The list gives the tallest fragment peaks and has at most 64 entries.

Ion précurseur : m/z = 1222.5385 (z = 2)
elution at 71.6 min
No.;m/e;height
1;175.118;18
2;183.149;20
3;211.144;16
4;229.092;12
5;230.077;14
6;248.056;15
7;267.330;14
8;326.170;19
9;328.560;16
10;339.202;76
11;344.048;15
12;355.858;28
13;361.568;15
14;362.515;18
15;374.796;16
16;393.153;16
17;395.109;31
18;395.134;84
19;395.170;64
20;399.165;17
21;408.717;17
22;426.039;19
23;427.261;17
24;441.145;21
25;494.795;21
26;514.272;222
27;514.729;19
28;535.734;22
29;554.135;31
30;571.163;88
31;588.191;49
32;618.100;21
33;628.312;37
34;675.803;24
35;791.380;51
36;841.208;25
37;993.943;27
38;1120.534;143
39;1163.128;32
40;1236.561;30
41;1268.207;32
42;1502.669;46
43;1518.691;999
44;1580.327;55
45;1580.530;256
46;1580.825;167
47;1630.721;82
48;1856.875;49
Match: DEDNNPLQPWDSLEYNPQNR
Confidence: 90%
Modified residues: none
Formula: C104H150N30O39
Precursor error: -2.1 ppm
Matched intensity: 58%
Bond coverage: 7 of 19
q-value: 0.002
Organism: Schistosoma mansoni
Stretches of unproven order: D1-N5, P6-Q8, P9-D11, S12-E14, P17-N19
Peaks accounted for: 175.118 -> y1 | 183.149 -> internal PL-CO | 211.144 -> internal PL | 229.092 -> internal NN | 230.077 -> internal DN | 339.202 -> internal PLQ | 399.165 -> internal PWD | 514.272 -> y4 | 571.163 -> b5-NH3 | 588.191 -> b5 | 628.312 -> y5 | 791.380 -> y6 | 1120.534 -> y9 | 1518.691 -> y12 | 1856.875 -> y15

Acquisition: Organism: Schistosoma mansoni. Proteins were subjected to digestion with trypsin. The data come from Q Exactive HF.